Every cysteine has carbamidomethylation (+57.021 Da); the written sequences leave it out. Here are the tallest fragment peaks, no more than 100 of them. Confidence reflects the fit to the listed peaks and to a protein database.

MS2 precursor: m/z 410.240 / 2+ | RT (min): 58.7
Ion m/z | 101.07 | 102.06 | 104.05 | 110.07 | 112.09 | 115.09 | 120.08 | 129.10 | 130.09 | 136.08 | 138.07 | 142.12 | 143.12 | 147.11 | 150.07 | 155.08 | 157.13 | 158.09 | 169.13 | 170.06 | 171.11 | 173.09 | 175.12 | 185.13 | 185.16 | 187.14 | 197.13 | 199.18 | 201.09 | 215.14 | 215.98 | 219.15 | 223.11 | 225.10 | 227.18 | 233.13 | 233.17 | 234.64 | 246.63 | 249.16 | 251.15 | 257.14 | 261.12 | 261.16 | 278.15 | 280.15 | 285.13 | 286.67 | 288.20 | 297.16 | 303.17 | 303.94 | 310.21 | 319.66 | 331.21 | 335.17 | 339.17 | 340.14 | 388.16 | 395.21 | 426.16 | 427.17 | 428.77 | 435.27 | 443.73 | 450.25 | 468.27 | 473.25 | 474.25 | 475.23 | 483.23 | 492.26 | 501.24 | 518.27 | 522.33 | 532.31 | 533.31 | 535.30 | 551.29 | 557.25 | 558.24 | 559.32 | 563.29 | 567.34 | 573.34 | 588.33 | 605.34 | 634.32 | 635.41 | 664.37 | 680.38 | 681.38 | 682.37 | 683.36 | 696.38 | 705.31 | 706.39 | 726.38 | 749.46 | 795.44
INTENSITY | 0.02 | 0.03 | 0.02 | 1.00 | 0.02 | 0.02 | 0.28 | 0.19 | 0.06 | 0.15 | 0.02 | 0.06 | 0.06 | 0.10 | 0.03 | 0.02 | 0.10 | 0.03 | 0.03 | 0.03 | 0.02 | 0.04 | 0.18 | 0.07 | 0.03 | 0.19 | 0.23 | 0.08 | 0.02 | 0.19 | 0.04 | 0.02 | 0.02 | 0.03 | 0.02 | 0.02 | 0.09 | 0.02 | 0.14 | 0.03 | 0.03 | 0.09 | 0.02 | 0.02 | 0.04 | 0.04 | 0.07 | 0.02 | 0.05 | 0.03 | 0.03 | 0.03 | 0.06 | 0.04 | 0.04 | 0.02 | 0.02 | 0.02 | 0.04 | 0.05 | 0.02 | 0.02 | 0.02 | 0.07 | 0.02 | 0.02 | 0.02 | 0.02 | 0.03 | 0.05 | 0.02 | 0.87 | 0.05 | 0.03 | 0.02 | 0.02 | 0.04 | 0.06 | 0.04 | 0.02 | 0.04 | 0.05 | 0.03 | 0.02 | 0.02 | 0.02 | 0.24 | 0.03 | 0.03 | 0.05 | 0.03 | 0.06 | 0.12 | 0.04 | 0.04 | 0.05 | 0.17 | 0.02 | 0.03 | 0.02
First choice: ITIPYGR (prob. 99%)
Theoretical neutral mass: 818.4650 Da; Explained intensity: 37%; Bond coverage: 5 of 6; Protein match: Nuclear RNA export factor 1 (Nxf1, Q99JX7); Location: 121-127; Protein's organism: Mus musculus; Order taken from the database: Y5-G6
Peak labels:
y4+	492.26
y5+	605.34
b2-H2O+	197.13
b2+	215.14
a2+	187.14
y1+	175.12
y6+	706.39
Y immonium	136.08
y4++	246.63
b3-H2O+	310.21
y4-NH3+	475.23
y3+	395.21
y4-H2O+	474.25
y1-NH3+	158.09
y5++	303.17
R-NH3 immonium	112.09

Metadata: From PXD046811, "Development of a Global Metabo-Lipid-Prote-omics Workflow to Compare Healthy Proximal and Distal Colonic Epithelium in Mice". The sample analysed here came from Mus musculus. The sample: genotype: wild type; health: healthy. Proteolysis was carried out with trypsin. The instrument was Q Exactive HF-X, and the fragmentation method was HCD.